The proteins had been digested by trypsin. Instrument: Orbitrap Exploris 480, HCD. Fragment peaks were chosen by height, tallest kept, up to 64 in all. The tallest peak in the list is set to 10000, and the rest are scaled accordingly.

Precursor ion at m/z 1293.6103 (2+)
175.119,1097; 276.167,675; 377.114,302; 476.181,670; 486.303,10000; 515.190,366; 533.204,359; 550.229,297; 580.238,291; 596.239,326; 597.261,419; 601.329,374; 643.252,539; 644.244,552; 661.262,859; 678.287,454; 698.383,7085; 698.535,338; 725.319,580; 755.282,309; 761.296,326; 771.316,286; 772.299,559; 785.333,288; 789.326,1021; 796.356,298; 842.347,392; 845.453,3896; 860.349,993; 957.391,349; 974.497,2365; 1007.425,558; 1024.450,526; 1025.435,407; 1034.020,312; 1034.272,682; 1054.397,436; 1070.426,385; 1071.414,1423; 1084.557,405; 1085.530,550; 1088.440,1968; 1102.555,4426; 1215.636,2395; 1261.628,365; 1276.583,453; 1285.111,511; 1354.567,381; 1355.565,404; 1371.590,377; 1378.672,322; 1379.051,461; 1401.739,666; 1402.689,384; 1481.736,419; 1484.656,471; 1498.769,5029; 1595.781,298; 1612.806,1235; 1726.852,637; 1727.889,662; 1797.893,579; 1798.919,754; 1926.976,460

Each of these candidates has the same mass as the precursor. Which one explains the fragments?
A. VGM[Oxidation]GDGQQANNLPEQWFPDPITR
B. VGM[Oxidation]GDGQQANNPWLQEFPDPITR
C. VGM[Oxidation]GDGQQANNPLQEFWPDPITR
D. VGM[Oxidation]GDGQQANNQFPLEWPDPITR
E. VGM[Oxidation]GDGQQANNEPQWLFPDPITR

B, which is VGM[Oxidation]GDGQQANNPWLQEFPDPITR. The b and y ions that match come to 16 for A, 21 for B, 16 for C, 15 for D and 16 for E.

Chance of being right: 0.99
Explained peaks:
mz,ion
175.119,y1
276.167,y2
377.114,int(GM[Oxidation]GD)
476.181,b5
486.303,y4
515.190,b6-H2O
533.204,b6
597.261,b7-CH4SO
601.329,y5
643.252,b7-H2O
661.262,b7
698.383,y6
725.319,b8-CH4SO
771.316,b8-H2O
772.299,b8-NH3
789.326,b8
796.356,b9-CH4SO
842.347,b9-H2O
845.453,y7
860.349,b9
974.497,y8
1024.450,b11-CH4SO
1070.426,b11-H2O
1071.414,b11-NH3
1085.530,y9-NH3
1088.440,b11
1102.555,y9
1215.636,y10
1371.590,b13
1481.736,y12-NH3
1484.656,b14
1498.769,y12
1595.781,y13-NH3
1612.806,y13
1726.852,y14
1797.893,y15